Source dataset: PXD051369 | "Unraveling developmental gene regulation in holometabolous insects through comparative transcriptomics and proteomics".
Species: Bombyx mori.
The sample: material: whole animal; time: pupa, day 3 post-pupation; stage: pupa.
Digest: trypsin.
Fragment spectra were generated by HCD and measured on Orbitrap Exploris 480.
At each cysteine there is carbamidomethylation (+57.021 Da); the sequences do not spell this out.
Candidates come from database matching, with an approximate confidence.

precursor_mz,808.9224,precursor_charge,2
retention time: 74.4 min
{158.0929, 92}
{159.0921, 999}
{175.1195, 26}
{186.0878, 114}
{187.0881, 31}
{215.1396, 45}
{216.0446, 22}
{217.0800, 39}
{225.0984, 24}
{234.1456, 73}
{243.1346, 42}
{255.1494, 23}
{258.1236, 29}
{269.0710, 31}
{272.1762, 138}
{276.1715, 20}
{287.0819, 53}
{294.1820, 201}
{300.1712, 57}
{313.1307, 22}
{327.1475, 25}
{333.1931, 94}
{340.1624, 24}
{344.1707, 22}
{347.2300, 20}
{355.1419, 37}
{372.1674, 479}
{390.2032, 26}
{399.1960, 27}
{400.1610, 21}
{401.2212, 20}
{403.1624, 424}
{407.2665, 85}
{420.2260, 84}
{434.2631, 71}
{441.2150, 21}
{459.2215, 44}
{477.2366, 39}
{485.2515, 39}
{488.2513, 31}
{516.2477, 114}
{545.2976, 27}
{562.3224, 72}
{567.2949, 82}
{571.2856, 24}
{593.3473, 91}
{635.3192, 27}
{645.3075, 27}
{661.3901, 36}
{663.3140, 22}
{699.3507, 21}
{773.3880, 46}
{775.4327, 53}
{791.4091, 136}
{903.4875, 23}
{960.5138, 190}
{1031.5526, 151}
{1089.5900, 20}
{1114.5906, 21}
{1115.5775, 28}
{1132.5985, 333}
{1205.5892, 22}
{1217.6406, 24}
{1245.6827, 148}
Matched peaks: 158.09 is a2; 159.09 is Imm-W; 186.09 is b2; 215.14 is int IT; 234.15 is y2; 258.12 is int AW; 272.18 is int WI-CO; 300.17 is int WI; 344.17 is a3; 347.23 is y3; 355.14 is b3-NH3; 372.17 is b3; 401.22 is int WIT; 434.26 is y4; 485.25 is b4; 545.30 is y5-NH3; 562.32 is y5; 661.39 is y6; 775.43 is y7; 903.49 is y8; 960.51 is y9; 1031.55 is y10; 1114.59 is y11-H2O; 1115.58 is y11-NH3; 1132.60 is y11; 1245.68 is y12
Candidates, best first:
1) NAWITAGQNVQSLSK (99%)
Molecular formula: C70H113N21O23
Mass error: -1.0 ppm
Intensity explained: 61%
Bond coverage: 12 of 14